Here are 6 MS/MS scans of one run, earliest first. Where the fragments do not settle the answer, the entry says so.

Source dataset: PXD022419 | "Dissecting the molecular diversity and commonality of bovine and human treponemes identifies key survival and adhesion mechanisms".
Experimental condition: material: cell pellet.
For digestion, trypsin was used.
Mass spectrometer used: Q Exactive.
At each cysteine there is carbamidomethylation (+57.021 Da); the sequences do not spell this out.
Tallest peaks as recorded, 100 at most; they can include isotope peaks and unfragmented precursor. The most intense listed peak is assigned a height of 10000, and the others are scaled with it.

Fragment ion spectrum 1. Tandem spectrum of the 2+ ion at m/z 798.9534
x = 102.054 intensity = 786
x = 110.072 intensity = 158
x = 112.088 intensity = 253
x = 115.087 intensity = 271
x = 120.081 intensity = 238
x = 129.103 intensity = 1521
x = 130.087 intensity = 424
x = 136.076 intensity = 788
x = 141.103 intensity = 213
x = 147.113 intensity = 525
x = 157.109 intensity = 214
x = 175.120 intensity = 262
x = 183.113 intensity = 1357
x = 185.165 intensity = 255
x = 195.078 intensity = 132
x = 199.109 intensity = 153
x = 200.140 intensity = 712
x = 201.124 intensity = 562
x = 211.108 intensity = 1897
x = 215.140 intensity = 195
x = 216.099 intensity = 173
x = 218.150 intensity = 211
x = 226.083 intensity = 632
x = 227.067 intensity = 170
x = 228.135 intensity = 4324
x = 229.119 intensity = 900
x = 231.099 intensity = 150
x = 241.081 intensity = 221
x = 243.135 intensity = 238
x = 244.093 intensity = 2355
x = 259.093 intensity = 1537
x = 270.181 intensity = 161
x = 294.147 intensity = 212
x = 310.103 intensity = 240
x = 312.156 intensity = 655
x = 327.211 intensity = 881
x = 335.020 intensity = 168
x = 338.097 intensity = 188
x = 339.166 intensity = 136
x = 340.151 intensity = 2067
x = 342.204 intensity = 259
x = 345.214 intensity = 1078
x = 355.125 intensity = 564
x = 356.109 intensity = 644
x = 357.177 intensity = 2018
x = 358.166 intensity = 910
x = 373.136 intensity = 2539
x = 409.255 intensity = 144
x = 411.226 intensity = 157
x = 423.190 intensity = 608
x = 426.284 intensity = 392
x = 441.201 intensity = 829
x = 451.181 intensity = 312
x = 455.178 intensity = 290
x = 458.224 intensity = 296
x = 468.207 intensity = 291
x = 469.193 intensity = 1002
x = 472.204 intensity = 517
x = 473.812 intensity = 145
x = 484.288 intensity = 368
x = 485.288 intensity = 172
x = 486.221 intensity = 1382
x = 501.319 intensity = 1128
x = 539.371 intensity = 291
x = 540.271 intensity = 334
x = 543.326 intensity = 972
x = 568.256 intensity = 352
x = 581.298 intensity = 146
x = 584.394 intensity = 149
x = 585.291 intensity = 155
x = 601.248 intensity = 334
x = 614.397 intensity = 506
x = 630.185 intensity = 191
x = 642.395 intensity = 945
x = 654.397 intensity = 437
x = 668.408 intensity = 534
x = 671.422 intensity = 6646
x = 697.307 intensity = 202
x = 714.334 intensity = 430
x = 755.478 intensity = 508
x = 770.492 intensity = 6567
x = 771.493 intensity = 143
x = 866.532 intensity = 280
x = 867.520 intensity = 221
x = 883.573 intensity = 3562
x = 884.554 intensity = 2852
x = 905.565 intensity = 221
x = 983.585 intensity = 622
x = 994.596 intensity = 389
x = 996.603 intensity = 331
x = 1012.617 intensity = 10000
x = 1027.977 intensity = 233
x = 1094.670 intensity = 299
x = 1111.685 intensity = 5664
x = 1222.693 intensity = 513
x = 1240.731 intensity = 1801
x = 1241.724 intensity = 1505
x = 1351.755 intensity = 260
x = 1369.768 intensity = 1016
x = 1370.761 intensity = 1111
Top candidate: LNEEVEIVGIRPTK
P(correct): 99%
Backbone bonds with an ion: 11 of 13
Interpreted peaks:
  1012.62 y9
  671.42 y6
  770.49 y7
  1111.69 y10
  228.14 b2
  883.57 y8
  373.14 int(NEE)
  244.09 int(NE)
  340.15 b3-NH3
  357.18 b3
  211.11 b2-NH3
  1240.73 y11
  259.09 int(EE)
  129.10 y1-H2O
  1241.72 y11 iso1
  486.22 b4
  501.32 y4
  1370.76 y12 iso1
  345.21 y3
  1369.77 y12
  469.19 b4-NH3
  229.12 int(EV)
  102.05 imm. E
  200.14 a2
  226.08 int(NE-H2O)
  355.13 int(NEE-H2O)
  201.12 int(EV-CO)
  147.11 y1
  472.20 int(NEEV)
  614.40 y5
  654.40 y6-NH3
  714.33 b6
  130.09 y1-NH3
  426.28 int(VGIR)
  484.29 y4-NH3
  1094.67 y10-NH3
  458.22 a4
  468.21 b4-H2O
  1351.76 y12-H2O
  342.20 int(VEI)
  112.09 imm. R-NH3
  243.14 int(EI)
  241.08 int(EE-H2O)
  697.31 b6-NH3
  215.14 int(EI-CO)
  216.10 int(NE-CO)
  485.29 y4-NH3 iso1
  270.18 int(IVG)
  585.29 b5
  199.11 int(PT)
  231.10 int(EE-CO)
  771.49 y7 iso1
  339.17 b3-H2O

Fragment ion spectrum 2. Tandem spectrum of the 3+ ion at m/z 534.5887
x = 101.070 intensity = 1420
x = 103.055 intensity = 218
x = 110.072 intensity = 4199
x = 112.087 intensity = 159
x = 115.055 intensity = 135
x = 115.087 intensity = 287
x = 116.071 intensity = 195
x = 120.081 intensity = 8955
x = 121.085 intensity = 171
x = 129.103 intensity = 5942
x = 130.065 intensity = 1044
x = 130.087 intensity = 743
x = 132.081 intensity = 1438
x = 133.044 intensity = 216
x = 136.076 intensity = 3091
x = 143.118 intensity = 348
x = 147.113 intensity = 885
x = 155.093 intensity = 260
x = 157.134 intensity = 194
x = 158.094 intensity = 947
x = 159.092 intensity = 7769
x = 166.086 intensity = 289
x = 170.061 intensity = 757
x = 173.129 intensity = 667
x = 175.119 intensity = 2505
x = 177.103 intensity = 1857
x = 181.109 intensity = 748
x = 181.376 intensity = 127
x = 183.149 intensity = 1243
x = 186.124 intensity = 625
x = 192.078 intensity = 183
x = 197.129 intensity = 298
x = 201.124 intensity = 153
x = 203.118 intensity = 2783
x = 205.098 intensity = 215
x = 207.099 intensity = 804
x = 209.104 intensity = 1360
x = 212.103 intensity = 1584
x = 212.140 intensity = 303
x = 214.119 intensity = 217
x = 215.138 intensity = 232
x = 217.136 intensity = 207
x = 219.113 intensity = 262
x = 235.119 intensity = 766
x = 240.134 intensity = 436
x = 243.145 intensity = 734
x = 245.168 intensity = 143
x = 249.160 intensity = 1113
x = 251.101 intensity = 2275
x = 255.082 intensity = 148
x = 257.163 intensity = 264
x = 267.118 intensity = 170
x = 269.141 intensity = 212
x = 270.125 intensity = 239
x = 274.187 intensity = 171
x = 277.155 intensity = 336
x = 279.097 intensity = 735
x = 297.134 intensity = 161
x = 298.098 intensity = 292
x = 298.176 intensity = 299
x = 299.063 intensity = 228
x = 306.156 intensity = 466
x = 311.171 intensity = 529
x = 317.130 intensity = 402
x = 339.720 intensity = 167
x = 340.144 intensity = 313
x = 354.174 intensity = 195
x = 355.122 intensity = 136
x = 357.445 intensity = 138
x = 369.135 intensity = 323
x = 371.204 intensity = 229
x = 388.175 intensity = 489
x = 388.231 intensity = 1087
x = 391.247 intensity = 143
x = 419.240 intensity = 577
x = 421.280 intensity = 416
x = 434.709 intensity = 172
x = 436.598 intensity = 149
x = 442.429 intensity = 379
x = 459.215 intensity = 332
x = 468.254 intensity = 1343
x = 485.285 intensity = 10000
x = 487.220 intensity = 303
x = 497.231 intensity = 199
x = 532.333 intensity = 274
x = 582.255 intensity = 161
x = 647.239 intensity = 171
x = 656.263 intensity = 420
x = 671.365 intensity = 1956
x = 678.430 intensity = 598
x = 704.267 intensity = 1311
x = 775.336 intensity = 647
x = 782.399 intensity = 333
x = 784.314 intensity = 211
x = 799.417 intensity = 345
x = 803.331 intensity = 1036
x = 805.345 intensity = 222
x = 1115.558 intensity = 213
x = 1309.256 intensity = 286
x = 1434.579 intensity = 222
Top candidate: FMAHCGVQWPNVR
P(correct): 99%
Backbone bonds with an ion: 9 of 12
Interpreted peaks:
  485.29 y4
  120.08 imm. F
  159.09 imm. W
  110.07 imm. H
  175.12 y1
  671.37 y5
  212.10 int(PN)
  101.07 imm. Q
  209.10 int(AH)
  468.25 y4-NH3
  704.27 b6
  388.23 y3
  803.33 b7
  158.09 y1-NH3
  181.11 int(AH-CO)
  243.15 y4 2+
  775.34 a7
  186.12 int(NV-CO)
  311.17 int(PNV)
  317.13 int(CGV)
  799.42 y6
  782.40 y6-NH3
  369.14 int(AHC)
  340.14 int(MAH)
  487.22 b4
  298.10 int(HC)
  257.16 y2-NH3
  371.20 y3-NH3
  214.12 int(NV)
  133.04 imm. C(cam)
  1115.56 y9
  647.24 b5
  121.09 imm. F iso1
  274.19 y2
  112.09 imm. R-NH3
  355.12 int(HCG)

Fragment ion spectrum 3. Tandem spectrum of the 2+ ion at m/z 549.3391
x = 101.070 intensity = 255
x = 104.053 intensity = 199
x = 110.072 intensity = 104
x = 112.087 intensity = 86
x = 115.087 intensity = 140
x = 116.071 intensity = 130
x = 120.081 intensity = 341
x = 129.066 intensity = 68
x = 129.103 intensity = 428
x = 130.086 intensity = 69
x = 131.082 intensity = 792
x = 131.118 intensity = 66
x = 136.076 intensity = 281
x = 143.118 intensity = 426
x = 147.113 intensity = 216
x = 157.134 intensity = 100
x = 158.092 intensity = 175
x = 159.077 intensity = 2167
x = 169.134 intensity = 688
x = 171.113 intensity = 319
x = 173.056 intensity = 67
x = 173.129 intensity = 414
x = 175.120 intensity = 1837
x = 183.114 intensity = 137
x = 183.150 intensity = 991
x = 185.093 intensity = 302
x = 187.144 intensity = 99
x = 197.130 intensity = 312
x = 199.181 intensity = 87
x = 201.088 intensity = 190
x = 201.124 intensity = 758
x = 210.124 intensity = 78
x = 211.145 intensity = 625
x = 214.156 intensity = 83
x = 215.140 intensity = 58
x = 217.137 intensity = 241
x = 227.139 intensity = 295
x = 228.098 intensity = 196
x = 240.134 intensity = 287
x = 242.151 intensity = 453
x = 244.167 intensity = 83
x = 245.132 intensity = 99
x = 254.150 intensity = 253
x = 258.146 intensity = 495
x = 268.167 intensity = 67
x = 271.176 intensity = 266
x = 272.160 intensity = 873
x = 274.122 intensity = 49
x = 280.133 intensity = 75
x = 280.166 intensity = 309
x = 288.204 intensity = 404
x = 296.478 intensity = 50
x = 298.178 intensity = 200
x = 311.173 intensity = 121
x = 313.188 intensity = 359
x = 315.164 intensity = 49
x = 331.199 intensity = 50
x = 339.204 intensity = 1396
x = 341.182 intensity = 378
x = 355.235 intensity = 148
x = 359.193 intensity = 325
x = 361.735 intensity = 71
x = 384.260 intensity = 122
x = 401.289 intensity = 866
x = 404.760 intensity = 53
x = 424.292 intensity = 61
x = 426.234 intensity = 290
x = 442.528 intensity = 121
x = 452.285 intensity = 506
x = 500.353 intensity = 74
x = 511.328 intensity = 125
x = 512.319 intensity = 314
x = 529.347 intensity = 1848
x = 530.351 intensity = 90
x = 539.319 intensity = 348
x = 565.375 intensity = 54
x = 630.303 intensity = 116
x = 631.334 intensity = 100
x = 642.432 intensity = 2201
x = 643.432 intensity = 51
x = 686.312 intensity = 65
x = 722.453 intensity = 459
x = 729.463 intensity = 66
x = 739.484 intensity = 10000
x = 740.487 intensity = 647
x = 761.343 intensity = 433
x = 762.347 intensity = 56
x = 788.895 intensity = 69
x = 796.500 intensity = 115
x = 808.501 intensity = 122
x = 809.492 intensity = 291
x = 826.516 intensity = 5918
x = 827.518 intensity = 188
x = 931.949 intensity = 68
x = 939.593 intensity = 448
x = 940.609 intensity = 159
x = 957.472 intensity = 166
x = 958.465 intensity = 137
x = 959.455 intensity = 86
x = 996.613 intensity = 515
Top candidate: TGLSPLQLIR
P(correct): 99%
Backbone bonds with an ion: 8 of 9
Interpreted peaks:
  739.48 y6
  826.52 y7
  642.43 y5
  159.08 b2
  529.35 y4
  175.12 y1
  339.20 int(PLQ)
  183.15 int(PL-CO)
  272.16 b3
  401.29 y3
  131.08 a2
  201.12 int(LS)
  740.49 y6 iso1
  211.15 int(PL)
  452.29 int(PLQL)
  258.15 int(GLS)
  722.45 y6-NH3
  242.15 int(LQ)
  939.59 y8
  143.12 int(GL-CO)
  173.13 int(LS-CO)
  288.20 y2
  341.18 b4-H2O
  359.19 b4
  171.11 int(GL)
  512.32 y4-NH3
  280.17 int(LSP-H2O)
  185.09 int(SP)
  809.49 y7-NH3
  426.23 int(SPLQ)
  240.13 int(GLS-H2O)
  271.18 y2-NH3
  101.07 imm. Q
  254.15 b3-H2O
  298.18 int(LSP)
  827.52 y7 iso1
  158.09 y1-NH3
  355.24 int(LQL)
  183.11 int(LS-H2O)
  808.50 y7-H2O
  384.26 y3-NH3
  530.35 y4 iso1
  112.09 imm. R-NH3
  244.17 a3
  214.16 int(LQ-CO)
  361.74 y6-NH3 2+
  565.38 int(PLQLI)
  404.76 y7-H2O 2+
  643.43 y5 iso1
  331.20 a4

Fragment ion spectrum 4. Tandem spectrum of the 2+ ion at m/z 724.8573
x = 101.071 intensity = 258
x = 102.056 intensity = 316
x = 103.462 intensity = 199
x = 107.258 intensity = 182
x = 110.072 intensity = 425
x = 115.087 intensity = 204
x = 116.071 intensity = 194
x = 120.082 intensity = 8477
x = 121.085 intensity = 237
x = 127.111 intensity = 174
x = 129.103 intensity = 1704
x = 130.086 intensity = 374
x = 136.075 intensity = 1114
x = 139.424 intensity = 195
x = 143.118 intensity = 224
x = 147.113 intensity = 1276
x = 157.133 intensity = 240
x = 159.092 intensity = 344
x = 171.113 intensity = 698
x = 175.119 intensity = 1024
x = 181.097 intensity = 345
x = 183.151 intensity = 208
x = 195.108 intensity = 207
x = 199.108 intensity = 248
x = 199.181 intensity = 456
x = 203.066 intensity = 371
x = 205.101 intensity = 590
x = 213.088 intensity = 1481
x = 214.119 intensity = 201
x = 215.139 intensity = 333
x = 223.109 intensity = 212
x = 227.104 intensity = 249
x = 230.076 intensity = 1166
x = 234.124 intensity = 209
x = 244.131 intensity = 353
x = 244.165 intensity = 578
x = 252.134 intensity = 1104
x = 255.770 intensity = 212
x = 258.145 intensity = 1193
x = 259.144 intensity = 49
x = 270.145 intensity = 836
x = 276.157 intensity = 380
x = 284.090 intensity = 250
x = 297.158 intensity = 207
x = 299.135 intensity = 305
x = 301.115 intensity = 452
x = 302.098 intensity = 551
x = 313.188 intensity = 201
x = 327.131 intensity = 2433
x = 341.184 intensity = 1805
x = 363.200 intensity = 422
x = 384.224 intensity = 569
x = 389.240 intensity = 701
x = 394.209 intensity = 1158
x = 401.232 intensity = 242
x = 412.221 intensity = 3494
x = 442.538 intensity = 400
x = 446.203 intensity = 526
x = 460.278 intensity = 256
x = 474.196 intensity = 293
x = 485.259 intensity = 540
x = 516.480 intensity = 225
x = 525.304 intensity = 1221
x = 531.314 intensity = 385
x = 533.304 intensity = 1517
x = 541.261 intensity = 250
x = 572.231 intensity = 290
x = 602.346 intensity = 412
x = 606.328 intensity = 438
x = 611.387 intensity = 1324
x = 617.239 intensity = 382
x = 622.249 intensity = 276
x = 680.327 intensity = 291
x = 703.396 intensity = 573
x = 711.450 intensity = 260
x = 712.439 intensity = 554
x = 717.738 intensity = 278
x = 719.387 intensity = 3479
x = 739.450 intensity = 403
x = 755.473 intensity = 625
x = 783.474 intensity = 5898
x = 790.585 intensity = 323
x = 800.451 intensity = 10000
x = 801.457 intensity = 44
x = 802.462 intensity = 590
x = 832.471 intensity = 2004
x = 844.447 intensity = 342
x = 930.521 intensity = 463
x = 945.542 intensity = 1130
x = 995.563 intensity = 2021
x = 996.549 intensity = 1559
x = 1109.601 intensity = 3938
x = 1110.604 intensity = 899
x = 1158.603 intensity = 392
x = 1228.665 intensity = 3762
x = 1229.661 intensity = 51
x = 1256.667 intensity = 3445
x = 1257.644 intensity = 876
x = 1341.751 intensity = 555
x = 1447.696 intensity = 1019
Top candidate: SDDGELIWGISTR
P(correct): 90%
Backbone bonds with an ion: 7 of 12
Interpreted peaks:
  719.39 y6
  832.47 y7
  533.30 y5
  945.54 y8
  175.12 y1
  363.20 y3
  617.24 b6
  203.07 b2
  159.09 imm. W
  102.06 imm. E
  259.14 y2-NH3
Likely interfering peptide: LIRLDTAPDNFIPTAAAIEK [z=3] - y1 147.11, y2 276.16, y3 389.24, y4 460.28, y5 531.31, b5 611.39, y7 703.40, b6 712.44, b7 783.47, y8 800.45, b10 1109.60, b11 1256.67

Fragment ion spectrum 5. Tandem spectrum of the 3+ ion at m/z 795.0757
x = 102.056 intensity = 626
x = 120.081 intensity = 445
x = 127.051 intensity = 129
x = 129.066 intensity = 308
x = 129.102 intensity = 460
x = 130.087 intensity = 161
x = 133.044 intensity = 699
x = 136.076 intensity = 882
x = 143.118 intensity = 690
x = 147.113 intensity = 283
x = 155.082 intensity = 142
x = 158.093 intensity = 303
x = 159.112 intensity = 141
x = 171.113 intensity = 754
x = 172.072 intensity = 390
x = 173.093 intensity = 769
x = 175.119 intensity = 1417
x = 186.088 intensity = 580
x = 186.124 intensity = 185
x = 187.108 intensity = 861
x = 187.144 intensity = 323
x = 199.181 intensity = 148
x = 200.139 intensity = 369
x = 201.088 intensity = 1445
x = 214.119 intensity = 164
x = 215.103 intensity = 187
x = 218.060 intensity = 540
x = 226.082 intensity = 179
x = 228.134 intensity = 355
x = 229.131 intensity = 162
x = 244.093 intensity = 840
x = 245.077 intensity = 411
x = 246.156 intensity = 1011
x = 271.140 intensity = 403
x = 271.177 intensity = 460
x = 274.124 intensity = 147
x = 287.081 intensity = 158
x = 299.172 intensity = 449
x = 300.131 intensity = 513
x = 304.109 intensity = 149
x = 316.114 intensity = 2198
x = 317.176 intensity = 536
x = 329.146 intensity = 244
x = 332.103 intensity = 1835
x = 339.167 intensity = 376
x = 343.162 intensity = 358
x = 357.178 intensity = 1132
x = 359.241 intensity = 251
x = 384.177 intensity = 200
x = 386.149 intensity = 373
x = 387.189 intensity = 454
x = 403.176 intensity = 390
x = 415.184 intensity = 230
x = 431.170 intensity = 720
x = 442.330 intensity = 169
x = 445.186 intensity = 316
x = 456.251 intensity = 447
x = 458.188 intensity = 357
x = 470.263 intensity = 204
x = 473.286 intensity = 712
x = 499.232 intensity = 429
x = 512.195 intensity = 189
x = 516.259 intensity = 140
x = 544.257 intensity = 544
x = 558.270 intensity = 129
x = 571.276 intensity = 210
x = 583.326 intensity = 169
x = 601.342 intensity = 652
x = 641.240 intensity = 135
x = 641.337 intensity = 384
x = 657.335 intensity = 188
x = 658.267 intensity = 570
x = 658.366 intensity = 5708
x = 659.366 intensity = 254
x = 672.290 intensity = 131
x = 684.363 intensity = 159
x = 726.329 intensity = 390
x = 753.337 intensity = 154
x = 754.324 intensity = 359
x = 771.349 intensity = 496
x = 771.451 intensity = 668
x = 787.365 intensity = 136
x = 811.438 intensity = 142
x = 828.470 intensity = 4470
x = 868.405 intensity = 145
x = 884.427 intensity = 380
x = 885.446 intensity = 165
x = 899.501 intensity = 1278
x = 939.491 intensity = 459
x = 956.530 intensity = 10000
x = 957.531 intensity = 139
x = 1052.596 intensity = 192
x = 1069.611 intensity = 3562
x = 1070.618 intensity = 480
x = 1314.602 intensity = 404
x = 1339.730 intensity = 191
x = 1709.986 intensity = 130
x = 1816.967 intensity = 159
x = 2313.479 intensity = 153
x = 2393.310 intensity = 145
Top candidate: AEDVNELICGNVLGAGLGQNIAR
P(correct): 99%
Backbone bonds with an ion: 18 of 22
Interpreted peaks:
  956.53 y10
  658.37 y6
  828.47 y8
  1069.61 y11
  316.11 b3
  332.10 int(CGN)
  201.09 b2
  175.12 y1
  899.50 y9
  357.18 int(NEL)
  246.16 y2
  187.11 int(DV-CO)
  244.09 int(NE)
  173.09 a2
  171.11 int(LG)
  431.17 int(CGNV)
  473.29 y4
  133.04 imm. C(cam)
  143.12 int(LG-CO)
  771.45 y7
  601.34 y5
  102.06 imm. E
  186.09 int(GQ)
  658.27 b6
  218.06 int(CG)
  300.13 int(GQN)
  771.35 b7
  1070.62 y11 iso1
  939.49 y10-NH3
  387.19 a4
  299.17 int(LGQ)
  456.25 y4-NH3
  245.08 int(ED)
  1314.60 b12
  271.14 int(GNV)
  172.07 int(GN)
  641.34 y6-NH3
  884.43 b8
  339.17 int(NEL-H2O)
  200.14 int(NI-CO)
  754.32 b7-NH3
  343.16 int(VNE)
  458.19 int(EDVN)
  228.13 int(NI)
  445.19 int(ICGN)
  129.07 int(GA)
  158.09 y1-NH3
  659.37 y6 iso1
  359.24 y3
  329.15 int(DVN)
  415.18 b4
  470.26 y10-NH3 2+
  1052.60 y11-NH3
  1339.73 y14
  512.20 b5-NH3
  215.10 int(DV)
  186.12 int(VN-CO)
  226.08 int(NE-H2O)
  214.12 int(VN)
  229.13 y2-NH3
  753.34 b7-H2O
  274.12 int(IC)
  811.44 y8-NH3
  957.53 y10 iso1
  641.24 b6-NH3

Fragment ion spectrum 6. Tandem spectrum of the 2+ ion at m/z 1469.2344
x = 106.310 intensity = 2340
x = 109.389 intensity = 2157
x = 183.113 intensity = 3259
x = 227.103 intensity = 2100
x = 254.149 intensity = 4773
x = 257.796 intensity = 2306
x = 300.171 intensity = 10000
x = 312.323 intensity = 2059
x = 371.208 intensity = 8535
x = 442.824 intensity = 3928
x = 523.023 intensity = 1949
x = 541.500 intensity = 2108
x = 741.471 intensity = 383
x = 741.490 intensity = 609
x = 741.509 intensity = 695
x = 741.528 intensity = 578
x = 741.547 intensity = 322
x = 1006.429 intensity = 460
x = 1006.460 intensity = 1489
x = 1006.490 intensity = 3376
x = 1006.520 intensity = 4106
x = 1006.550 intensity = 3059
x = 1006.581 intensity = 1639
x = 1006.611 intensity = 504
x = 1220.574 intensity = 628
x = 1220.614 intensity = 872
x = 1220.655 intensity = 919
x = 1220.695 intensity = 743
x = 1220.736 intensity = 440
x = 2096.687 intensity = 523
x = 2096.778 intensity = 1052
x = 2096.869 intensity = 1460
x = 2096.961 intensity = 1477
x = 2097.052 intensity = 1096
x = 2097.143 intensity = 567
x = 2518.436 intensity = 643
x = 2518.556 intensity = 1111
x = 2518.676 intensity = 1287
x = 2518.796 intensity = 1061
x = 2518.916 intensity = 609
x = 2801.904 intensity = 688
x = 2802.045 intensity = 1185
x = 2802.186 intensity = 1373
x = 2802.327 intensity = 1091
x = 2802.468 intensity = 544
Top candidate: IWAIPEGECTGFLGWTIPYEEILSR
P(correct): 60%
Alternatives: none of these, probability 40%
Interpreted peaks:
  300.17 b2
  371.21 b3
  1006.52 y8
  1220.66 y10